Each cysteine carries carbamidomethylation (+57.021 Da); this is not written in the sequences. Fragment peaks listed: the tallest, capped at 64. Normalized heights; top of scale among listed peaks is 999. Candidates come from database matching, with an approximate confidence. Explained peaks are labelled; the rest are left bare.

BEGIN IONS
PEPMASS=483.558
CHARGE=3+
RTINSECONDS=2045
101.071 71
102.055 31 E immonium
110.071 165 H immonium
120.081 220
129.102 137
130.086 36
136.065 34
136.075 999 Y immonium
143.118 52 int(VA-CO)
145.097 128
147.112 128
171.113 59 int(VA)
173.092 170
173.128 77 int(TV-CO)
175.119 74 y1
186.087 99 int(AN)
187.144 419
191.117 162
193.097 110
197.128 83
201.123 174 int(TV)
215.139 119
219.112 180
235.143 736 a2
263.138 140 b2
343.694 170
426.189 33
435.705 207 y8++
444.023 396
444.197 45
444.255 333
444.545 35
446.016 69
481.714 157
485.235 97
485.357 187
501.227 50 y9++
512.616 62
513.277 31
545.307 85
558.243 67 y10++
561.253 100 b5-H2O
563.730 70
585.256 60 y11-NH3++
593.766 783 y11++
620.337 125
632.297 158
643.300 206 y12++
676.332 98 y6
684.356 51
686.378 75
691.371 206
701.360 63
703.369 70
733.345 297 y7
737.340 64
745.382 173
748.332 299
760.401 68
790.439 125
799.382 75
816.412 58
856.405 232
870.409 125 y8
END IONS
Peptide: YVANMHGDETVGR, 99%
Modifications: none
Elemental formula: C60H93N19O21S
Calculated monoisotopic mass: 1447.6514 Da
Explained intensity: 45%
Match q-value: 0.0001
From protein: Carboxypeptidase M (CPM, P14384)
Taxon: Homo sapiens
Precursor neutral mass: 1447.652 Da
Residues whose order the peaks leave open: D8-G12

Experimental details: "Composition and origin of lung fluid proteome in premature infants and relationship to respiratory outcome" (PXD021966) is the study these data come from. The analysed material came from Homo sapiens. Sample details: material: tracheal aspirate; clinical group: intubated premature infant with lung injury. Enzymatic digestion was performed using trypsin. Mass spectrometer: Q Exactive. Fragmentation method: HCD.